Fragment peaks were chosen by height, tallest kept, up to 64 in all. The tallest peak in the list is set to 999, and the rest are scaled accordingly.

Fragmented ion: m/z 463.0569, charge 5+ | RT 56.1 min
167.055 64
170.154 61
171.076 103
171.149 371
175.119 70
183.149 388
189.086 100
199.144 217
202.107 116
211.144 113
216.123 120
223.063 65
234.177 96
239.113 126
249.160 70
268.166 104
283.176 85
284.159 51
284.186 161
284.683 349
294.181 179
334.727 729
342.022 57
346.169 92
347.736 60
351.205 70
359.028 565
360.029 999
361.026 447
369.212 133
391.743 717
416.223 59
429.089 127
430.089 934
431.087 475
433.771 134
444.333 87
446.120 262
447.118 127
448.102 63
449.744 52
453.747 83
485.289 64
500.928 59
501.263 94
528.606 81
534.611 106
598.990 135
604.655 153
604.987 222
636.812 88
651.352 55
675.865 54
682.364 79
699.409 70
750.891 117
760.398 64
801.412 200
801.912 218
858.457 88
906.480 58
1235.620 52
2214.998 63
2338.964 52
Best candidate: VVSTLPITHQDWLRGKE(cam)FK, 15% or VVSTLPITHQD(cam)WLRGKEFK, 10% or VVSTLPITHQDWLRGK(cam)EFK, 5%
Too few site-determining ions to place the modification firmly.
Annotated peaks (best match):
a2+	171.149
b2+	199.144
b3-H2O+	268.166
y2+	294.181
b4-H2O+	369.212
y11+++	500.928
y11+++ isotope	501.263
y12+++	534.611
y14+++	604.655
y14+++ isotope	604.987
y10++	682.364
y11++	750.891
y12++	801.412
y12++ isotope	801.912
y14++	906.480

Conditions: Organism(s): Mus musculus. Sample details: strain: C57BL/6; material: forebrain; time: postnatal day 0; genotype: wild type; treatment: Ythdf2 antibody pull-down; extract: co-immunoprecipitation, in-gel digest. Cleavage enzyme: trypsin. The instrument in this experiment was Q Exactive Plus; ions were fragmented by HCD.